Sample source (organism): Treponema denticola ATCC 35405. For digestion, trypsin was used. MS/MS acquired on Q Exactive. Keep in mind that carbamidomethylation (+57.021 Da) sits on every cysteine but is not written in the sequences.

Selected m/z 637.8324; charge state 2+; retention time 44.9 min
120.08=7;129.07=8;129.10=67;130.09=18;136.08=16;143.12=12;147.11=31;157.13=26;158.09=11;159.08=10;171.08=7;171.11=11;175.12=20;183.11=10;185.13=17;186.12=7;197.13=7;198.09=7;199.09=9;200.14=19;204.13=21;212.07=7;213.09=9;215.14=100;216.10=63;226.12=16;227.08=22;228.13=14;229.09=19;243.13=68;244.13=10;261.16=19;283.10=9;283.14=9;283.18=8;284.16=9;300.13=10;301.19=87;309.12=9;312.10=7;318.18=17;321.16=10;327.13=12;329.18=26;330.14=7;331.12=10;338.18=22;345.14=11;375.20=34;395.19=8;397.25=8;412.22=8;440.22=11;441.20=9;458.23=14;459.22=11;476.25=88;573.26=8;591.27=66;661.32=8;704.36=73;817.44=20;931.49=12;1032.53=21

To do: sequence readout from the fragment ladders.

The neutral mass is 1273.650 Da for the 2+ precursor at m/z 637.8324.

Take water plus a proton (19.018) as the start and read the y series from the C-terminus:
y1 147.11: +128.09 = K
y2 261.16: +114.05 = N
y3 318.18: +57.02 = G
y4 375.20: +57.02 = G
y5 476.25: +101.05 = T
y6 591.27: +115.02 = D
y7 704.36: +113.09 = L/I
y8 817.44: +113.08 = L/I
y9 931.49: +114.05 = N
y10 1032.53: +101.04 = T
Mass difference, last y ion to MH+: 242.13 = perhaps E + L/I, or K + N (order unknown)

Putting the steps together: [gap 242.13]TNLLDTGGNK. This is not a full sequence. I and L are not distinguished.

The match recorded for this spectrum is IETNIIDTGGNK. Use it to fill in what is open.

242.13 Da is IE, whose residues add up to 242.127.
The peptide's calculated mass is 1273.651 Da.

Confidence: 0.99
Assigned peaks: 147.11 y1, 261.16 y2, 318.18 y3, 375.20 y4, 476.25 y5, 591.27 y6, 704.36 y7, 817.44 y8, 931.49 y9, 1032.53 y10, 243.13 b2, 129.10 y1-H2O, 130.09 y1-NH3, 244.13 y2-NH3, 459.22 y5-NH3, 573.26 y6-H2O, 440.22 b4-H2O, 215.14 a2, 159.08 internal-TG, 198.09 internal-TN-H2O, 200.14 internal-NI-CO, 216.10 internal-TN, 228.13 internal-NI, 229.09 internal-GGN, 327.13 internal-ETN-H2O, 329.18 internal-TNI, 330.14 internal-TGGN, 331.12 internal-DTGG, 345.14 internal-ETN